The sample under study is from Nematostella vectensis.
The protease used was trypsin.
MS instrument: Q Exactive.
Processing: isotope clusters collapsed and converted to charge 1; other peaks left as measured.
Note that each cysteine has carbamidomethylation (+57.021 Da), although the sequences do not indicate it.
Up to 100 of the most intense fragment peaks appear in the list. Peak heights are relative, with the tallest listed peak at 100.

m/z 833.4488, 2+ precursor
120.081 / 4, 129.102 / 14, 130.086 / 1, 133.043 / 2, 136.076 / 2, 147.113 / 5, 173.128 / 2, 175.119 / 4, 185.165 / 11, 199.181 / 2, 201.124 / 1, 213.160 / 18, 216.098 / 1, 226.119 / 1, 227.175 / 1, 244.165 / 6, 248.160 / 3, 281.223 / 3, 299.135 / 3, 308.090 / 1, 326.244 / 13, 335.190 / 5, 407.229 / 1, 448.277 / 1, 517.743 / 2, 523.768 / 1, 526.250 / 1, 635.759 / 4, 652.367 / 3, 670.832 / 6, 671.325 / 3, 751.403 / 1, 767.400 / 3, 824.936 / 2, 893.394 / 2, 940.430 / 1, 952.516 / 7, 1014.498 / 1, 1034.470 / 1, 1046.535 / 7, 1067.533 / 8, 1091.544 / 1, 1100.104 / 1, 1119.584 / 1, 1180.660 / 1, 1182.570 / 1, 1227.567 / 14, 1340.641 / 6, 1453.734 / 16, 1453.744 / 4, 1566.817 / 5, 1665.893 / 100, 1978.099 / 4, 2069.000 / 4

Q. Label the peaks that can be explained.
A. 120.081 [immonium F] | 129.102 [y1-H2O] | 130.086 [y1-NH3] | 133.043 [immonium C(cam)] | 147.113 [y1] | 173.128 [int. LS-CO] | 185.165 [a2] | 199.181 [int. LL-CO] | 201.124 [int. LS] | 213.160 [b2] | 227.175 [int. LL] | 248.160 [y2] | 326.244 [b3] | 335.190 [y3] | 448.277 [y4] | 652.367 [y6] | 670.832 [y12(2+)] | 767.400 [y7] | 824.936 [prec-NH3(2+)] | 952.516 [y9] | 1067.533 [y10] | 1227.567 [y11] | 1340.641 [y12] | 1453.734 [y13] | 1566.817 [y14] | 1665.893 [prec]

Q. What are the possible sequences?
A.
- VLLLCDGKDGFLSTK	high

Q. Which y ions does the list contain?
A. y1, y2, y3, y4, y6, y7, y9, y10, y11, y12, y13 and y14.

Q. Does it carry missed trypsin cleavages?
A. 1 skipped, after K8.